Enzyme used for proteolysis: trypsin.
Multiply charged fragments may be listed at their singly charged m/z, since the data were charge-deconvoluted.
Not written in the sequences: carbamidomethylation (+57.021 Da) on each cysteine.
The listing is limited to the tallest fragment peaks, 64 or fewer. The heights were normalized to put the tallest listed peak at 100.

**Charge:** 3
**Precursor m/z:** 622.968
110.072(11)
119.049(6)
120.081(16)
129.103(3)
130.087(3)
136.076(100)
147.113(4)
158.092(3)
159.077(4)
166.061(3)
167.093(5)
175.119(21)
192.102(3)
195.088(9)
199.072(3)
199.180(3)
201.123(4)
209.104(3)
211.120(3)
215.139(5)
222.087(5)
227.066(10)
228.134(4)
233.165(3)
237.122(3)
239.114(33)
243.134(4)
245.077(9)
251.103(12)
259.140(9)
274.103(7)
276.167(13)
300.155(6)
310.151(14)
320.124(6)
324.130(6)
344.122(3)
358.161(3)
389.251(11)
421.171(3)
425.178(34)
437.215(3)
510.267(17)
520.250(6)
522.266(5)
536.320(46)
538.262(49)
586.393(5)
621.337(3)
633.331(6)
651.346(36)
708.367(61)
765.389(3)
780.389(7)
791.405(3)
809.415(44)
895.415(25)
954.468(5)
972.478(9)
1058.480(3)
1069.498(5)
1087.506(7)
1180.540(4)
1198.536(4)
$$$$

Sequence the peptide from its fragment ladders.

Precursor (3+) at m/z 622.968: neutral mass 1865.882 Da.

For the y series, read from the C-terminus and start from water plus a proton (19.018):
y1 175.119: +156.101 = R
y2 276.167: +101.048 = T
y3 389.251: +113.084 = L/I
y4 536.320: +147.069 = F
y6 708.367: +172.047 = maybe D + G; order not shown
y7 809.415: +101.048 = T
y8 972.478: +163.063 = Y
y9 1087.506: +115.028 = D
End of the y ladder to MH+: 779.38 = a stretch that the mass alone does not identify

b ladder, read from the N-terminal end, beginning with a proton (1.007):
b2 239.114: +238.107 = maybe H + T; order not shown
b3 310.151: +71.037 = A
b4 425.178: +115.027 = D
b5 538.262: +113.084 = L/I
b6 651.346: +113.084 = L/I
b7 780.389: +129.043 = E
b8 895.415: +115.026 = D
b9 1058.480: +163.065 = Y

These singly charged ions give only part of the sequence: <gap 238.107>ADLLEDYT<gap 172.047>FLTR. Leu and Ile weigh the same, so both are written L.

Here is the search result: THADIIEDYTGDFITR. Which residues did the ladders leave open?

TH accounts for the 238.107 gap (calc. 238.107).
GD accounts for the 172.047 gap (calc. 172.048).
The peptide's calculated mass is 1865.880 Da.

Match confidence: 99%
Assigned peaks: y1+ 175.12; y2+ 276.17; y3+ 389.25; y4+ 536.32; y6+ 708.37; y7+ 809.42; y8+ 972.48; y9+ 1087.51; b2+ 239.11; b3+ 310.15; b4+ 425.18; b5+ 538.26; b6+ 651.35; b7+ 780.39; b8+ 895.42; b9+ 1058.48; y1-NH3+ 158.09; y2-NH3+ 259.14; y7-H2O+ 791.41; y8-H2O+ 954.47; y9-H2O+ 1069.50; b5-H2O+ 520.25; b6-H2O+ 633.33; b11-H2O+ 1198.54; a2+ 211.12; a5+ 510.27; int. TG 159.08; int. HA 209.10; int. IT 215.14; int. ED-H2O 227.07; int. IE 243.13; int. ED 245.08; int. TGD 274.10; int. ADI 300.16; int. GDF 320.12; int. HAD 324.13; int. IED 358.16; int. TGDF 421.17; int. HADI 437.22; imm H 110.07; imm F 120.08; imm Y 136.08